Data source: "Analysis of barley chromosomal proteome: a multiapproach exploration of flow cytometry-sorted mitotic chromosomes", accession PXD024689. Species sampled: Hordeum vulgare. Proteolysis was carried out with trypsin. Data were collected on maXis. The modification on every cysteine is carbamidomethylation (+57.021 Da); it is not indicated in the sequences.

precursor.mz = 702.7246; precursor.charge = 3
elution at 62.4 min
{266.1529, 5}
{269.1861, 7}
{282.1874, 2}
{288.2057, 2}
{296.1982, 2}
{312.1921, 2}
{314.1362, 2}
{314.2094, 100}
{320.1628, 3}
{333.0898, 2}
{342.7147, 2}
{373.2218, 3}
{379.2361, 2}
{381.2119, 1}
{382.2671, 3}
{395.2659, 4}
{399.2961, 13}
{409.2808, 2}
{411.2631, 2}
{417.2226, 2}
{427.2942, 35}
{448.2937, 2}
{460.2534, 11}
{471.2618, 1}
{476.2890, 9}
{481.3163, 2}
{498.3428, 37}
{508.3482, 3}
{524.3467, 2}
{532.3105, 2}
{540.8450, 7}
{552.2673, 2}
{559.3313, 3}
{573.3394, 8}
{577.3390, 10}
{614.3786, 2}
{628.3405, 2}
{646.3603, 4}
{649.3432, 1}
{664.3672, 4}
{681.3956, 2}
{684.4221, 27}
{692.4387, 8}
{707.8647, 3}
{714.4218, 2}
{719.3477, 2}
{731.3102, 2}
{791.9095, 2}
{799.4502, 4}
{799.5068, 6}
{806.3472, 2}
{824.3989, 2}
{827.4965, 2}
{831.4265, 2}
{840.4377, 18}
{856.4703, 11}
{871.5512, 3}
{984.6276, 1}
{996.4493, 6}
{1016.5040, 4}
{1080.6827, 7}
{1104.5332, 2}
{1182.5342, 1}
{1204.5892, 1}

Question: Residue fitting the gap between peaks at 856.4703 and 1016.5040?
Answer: Gap 160.0337: cysteine (C) with carbamidomethylation, residue mass 160.0306.

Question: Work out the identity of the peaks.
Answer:
y2+: 288.2057
y4+: 498.3428
y5+: 684.4221
y5++: 342.7147
y6+: 799.4502
y7+: 856.4703
y8+: 1016.5040
y9++: 552.2673
y10+: 1204.5892
y12++: 707.8647
y14++: 791.9095
y15++: 840.4377
b3+: 314.2094
b4+: 427.2942
b5+: 524.3467
b7+: 692.4387
y4-NH3+: 481.3163
y15-H2O++: 831.4265
b3-H2O+: 296.1982
b4-H2O+: 409.2808
a4+: 399.2961
internal-PPA: 266.1529
internal-PLT: 312.1921
internal-CGD: 333.0898
internal-IPPA: 379.2361
internal-PPAPL: 476.2890
internal-PPAPLT: 577.3390

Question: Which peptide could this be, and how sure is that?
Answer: SLLIPPAPLTSCGDWPLLR, 99%

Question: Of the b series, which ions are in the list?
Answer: b3, b4, b5 and b7.

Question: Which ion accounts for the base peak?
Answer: The peak at m/z 314.2094 is b3+: the first 3 residues (SLL), charge 1+.

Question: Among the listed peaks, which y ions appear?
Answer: y2, y4, y5, y6, y7, y8, y9, y10, y12, y14 and y15.

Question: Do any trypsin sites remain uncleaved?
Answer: No site was missed.